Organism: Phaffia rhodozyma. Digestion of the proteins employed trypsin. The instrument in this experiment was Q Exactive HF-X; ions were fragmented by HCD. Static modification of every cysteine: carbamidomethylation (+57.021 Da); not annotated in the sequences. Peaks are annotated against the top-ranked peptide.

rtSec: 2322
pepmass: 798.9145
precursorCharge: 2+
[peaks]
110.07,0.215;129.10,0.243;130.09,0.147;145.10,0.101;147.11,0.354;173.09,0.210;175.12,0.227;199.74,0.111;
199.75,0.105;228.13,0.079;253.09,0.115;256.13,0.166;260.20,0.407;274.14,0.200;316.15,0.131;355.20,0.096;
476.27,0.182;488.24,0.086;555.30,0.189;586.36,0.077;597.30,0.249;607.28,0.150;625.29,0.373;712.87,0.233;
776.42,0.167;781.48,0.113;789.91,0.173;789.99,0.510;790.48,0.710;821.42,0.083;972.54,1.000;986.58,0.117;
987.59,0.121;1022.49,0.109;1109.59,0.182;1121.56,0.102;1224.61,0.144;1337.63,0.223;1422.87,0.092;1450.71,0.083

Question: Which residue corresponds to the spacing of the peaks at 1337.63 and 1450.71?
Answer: Peak-to-peak difference 113.08; matches leucine or isoleucine (L/I), residue mass 113.08.

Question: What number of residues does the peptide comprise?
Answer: It has 15 residues.

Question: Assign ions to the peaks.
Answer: 147.11 = y1, 260.20 = y2, 476.27 = y4, 776.42 = y7, 972.54 = y9, 1109.59 = y10, 555.30 = y10 2+, 1224.61 = y11, 712.87 = y13 2+, 173.09 = b2, 274.14 = b3, 488.24 = b5, 625.29 = b6, 821.42 = b8, 1022.49 = b10, 1121.56 = b11, 1337.63 = b13, 1450.71 = b14, 129.10 = y1-H2O, 130.09 = y1-NH3, 256.13 = b3-H2O, 355.20 = b4-H2O, 607.28 = b6-H2O, 145.10 = a2, 597.30 = a6, 789.91 = prec-H2O 2+, 253.09 = internal DH, 316.15 = internal TVD, 110.07 = immonium H

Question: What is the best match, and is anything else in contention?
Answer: TATVDHPVSNVSELK
Estimated probability: 99%

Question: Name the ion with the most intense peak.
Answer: The signal at m/z 972.54 is annotated y9: the last 9 residues (PVSNVSELK), charge 1+.